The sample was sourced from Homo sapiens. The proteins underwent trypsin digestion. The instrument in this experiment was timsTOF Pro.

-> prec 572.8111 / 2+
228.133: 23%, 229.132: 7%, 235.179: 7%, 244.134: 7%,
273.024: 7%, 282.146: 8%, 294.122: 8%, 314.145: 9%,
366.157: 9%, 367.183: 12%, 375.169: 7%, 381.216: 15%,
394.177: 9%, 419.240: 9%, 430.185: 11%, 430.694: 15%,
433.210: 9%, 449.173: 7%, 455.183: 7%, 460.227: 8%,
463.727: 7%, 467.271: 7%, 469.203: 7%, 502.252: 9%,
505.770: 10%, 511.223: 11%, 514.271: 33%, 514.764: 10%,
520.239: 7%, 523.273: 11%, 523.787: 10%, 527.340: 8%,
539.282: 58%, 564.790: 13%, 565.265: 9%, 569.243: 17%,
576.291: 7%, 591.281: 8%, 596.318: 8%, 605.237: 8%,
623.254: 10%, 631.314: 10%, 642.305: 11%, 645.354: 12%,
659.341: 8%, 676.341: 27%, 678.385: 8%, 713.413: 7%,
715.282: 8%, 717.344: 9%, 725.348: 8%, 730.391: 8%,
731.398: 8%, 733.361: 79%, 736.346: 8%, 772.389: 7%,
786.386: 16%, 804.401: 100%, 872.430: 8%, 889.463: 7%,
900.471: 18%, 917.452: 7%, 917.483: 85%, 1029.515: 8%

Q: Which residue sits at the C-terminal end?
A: Lysine [K].

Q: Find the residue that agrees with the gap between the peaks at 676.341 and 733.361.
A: A difference of 57.020 is observed; it matches glycine (G), residue mass 57.021.

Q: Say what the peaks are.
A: 228.133 b2, 367.183 y7^2+, 381.216 y3, 514.271 y10-18^2+, 514.764 y10-17^2+, 523.273 y10^2+, 539.282 y5, 676.341 y6, 733.361 y7, 786.386 y8-18, 804.401 y8, 900.471 y9-17, 917.483 y9

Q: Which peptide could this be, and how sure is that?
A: VQLAGHTGSFK - 99%

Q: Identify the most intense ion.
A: That's y8 at m/z 804.401, in other words the last 8 residues (AGHTGSFK), charge 1+.

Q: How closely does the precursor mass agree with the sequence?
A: Calculated m/z: 572.8091; error: +3.5 ppm.

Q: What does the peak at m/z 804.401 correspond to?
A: The peak at m/z 804.401 is y8: the last 8 residues (AGHTGSFK), charge 1+.